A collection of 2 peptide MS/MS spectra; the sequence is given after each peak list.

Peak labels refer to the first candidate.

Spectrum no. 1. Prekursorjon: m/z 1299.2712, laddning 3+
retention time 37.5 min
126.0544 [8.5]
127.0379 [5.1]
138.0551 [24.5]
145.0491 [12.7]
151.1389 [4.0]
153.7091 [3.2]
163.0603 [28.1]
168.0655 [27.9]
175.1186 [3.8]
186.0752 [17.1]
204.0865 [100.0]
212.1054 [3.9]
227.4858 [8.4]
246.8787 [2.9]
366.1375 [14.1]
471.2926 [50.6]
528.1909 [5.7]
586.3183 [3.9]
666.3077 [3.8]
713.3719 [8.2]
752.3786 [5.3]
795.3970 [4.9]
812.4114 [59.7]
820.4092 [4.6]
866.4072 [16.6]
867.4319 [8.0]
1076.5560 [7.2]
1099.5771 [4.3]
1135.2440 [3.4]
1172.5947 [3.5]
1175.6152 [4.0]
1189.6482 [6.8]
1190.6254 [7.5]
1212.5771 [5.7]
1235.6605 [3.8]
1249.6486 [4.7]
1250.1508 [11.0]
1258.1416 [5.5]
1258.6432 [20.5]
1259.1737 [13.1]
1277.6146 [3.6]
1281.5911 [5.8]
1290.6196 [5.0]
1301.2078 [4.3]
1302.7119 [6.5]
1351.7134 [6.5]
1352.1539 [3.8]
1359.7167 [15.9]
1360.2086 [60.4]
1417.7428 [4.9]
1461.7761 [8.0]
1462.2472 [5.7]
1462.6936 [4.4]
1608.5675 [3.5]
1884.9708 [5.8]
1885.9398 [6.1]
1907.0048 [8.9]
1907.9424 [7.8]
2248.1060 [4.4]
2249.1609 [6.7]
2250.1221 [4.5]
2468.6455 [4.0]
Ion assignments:
ion	m/z
y4	471.2926
y5 +D	586.3183
y7 +PE	812.4114
y10 +SSI	1099.5771
b8	752.3786
b9 +N	866.4072
b11 +PI	1076.5560
b12 +L	1189.6482
b13 +L	1302.7119
y7-NH3	795.3970
b12-NH3	1172.5947
oxonium HexNAc fragment	138.0551
oxonium HexNAc-2H2O	168.0655
oxonium HexNAc-H2O	186.0752
oxonium HexNAc	204.0865
oxonium HexHexNAc	366.1375
oxonium Hex2HexNAc	528.1909
Y0^2	1258.1416
Y1^2	1359.7167
internal PEDPNI	666.3077
Y0^2 M+1	1258.6432
Y1^2 M+1	1360.2086
Leading candidate: GNVVTSHGNPILLN[Glycan:HexNAc2Hex6]SSIPEDPNIK as its M+2 isotope
How sure: very likely
Modifications: an N-glycan of composition HexNAc2Hex6 on N14 | Theoretical neutral mass: 3892.7835 Da | Intensity explained: 64% | Source protein: 5'-nucleotidase (NT5E, Q05927) | Order not shown by the fragments: G1-G8, P10-I11, S15-I17, P18-E19, P21-K24

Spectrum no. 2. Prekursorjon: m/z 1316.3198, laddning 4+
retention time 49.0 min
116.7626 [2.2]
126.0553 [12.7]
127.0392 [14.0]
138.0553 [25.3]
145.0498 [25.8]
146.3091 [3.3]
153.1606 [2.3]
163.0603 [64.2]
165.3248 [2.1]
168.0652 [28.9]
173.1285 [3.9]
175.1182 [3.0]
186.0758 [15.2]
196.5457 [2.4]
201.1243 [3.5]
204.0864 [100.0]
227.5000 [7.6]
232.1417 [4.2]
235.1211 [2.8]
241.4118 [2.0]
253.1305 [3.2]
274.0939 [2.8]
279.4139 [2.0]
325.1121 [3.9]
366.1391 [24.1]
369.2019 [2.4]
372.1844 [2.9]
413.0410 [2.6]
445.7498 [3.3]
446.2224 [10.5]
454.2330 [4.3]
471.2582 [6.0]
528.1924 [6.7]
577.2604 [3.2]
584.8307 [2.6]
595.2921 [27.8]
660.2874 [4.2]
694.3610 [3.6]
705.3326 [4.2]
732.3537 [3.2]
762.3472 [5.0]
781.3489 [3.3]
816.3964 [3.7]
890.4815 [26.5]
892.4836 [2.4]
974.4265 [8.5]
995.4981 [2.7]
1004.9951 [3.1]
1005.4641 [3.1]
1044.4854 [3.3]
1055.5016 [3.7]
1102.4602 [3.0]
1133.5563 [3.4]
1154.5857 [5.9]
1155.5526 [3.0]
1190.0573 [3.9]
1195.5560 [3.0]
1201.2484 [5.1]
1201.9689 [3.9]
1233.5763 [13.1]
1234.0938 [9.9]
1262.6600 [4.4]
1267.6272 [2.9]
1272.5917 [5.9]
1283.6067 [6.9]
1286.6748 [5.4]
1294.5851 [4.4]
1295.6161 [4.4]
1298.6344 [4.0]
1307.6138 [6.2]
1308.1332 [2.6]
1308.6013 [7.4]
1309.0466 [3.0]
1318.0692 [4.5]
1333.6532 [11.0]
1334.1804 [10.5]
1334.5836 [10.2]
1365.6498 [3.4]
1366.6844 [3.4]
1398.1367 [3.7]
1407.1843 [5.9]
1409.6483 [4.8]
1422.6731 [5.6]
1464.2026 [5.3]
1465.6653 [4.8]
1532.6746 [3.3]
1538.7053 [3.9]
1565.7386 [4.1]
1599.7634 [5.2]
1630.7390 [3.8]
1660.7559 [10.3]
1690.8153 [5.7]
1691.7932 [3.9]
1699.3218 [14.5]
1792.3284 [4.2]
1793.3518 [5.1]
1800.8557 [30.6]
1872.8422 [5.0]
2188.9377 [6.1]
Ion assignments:
ion	m/z
y1 +R	175.1182
y2 +G	232.1417
y3 +H	369.2019
y5 +PE	595.2921
y6 +V	694.3610
y8 +PV	890.4815
y8^2	445.7498
y12	1262.6600
y13 +C[Carbamidomethyl]	1422.6731
y22^2	1190.0573
y23^2 +S	1233.5763
y25^2 +TV	1333.6532
y26^2 +F	1407.1843
y27^2 +N	1464.2026
b2 +SL	201.1243
b4 +GN	372.1844
b5 +V	471.2582
b7 +NF	732.3537
b5-NH3	454.2330
b8-NH3	816.3964
a2	173.1285
oxonium HexNAc fragment	138.0553
oxonium HexNAc-2H2O	168.0652
oxonium HexNAc-H2O	186.0758
oxonium HexNAc	204.0864
oxonium HexHexNAc	366.1391
oxonium Hex2HexNAc	528.1924
Y0^2	1699.3218
Y1^2	1800.8557
Leading candidate: SLGNVN[Glycan:HexNAc2Hex9]FTVSAEAVESQELC[Carbamidomethyl]GSEVPVVPEHGR
How sure: very likely
Modifications: an N-glycan of composition HexNAc2Hex9 on N6 and carbamidomethylation on C20 | Theoretical neutral mass: 5261.2598 Da | Mass error: -1.8 ppm | Intensity explained: 49% | Source protein: Alpha-2-macroglobulin (A2M, Q7SIH1) | Order not shown by the fragments: S1-L2, G3-N4, T8-V9, A11-L19, G21-V24, P25-V26, P28-E29

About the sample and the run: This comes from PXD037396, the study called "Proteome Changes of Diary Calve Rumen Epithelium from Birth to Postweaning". Sample origin: Bos taurus. Experimental condition: strain: Holstein; material: rumen epithelium. Peptides were generated by digestion with trypsin. Measured on Q Exactive HF (HCD).